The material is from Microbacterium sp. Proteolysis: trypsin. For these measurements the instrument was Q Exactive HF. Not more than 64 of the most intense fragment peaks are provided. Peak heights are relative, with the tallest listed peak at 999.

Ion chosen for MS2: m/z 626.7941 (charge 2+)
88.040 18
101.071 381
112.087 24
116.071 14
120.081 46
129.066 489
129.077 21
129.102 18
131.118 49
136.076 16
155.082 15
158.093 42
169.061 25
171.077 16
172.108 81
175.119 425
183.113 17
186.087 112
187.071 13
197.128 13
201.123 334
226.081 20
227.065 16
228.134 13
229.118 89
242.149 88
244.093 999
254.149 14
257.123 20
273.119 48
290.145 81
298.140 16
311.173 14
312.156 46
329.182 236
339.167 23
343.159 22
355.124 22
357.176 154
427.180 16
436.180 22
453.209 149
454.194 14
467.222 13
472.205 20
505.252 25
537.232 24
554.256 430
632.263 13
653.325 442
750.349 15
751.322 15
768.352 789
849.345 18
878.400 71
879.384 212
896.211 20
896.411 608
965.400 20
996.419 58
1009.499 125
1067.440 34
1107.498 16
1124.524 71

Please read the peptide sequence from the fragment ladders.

The neutral mass calculated from the precursor m/z 626.7941 and charge 2+ is 1251.574 Da.

y series, C-terminal end first, starting from the mass of water plus a proton (19.018):
y1 175.119: +156.101 = R
y2 290.145: +115.026 = D
y3 453.209: +163.064 = Y
y4 554.256: +101.047 = T
y5 653.325: +99.069 = V
y6 768.352: +115.027 = D
y7 896.411: +128.059 = Q
y8 1009.499: +113.088 = L/I
y9 1124.524: +115.025 = D
Mass difference, last y ion to MH+: 128.06 = a gap, perhaps Q, or A + G

Starting from a proton (1.007), the b series reads from the N-terminus:
b? 129.066: +128.059 = a gap, perhaps Q, or A + G
b? 244.093: +115.027 = D
b? 357.176: +113.083 = L/I

Reading, N- to C-terminus: [gap 128.059]DLQDVTYDR (unresolved stretches are given as masses). L is written for L/I.

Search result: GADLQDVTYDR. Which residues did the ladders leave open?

The gap of 128.059 is GA, calculated 128.059.
Whole peptide: calculated 1251.573 Da, measured 1251.574.

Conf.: 99%
Labelled peaks:
mz,ion
88.04,D immonium
101.07,a2
112.09,R-NH3 immonium
129.07,b2
136.08,Y immonium
158.09,y1-NH3
175.12,y1
183.11,internal VT-H2O
187.07,internal AD
201.12,internal VT
226.08,b3-H2O
229.12,internal DL
242.15,internal LQ
244.09,b3
273.12,y2-NH3
290.15,y2
329.18,a4
339.17,b4-H2O
343.16,internal QDV
357.18,b4
436.18,y3-NH3
453.21,y3
467.22,b5-H2O
472.21,internal DLQD
505.25,y8(2+)
537.23,y4-NH3
554.26,y4
653.33,y5
750.35,y6-H2O
751.32,y6-NH3
768.35,y6
878.40,y7-H2O
879.38,y7-NH3
896.41,y7
1009.50,y8
1107.50,y9-NH3
1124.52,y9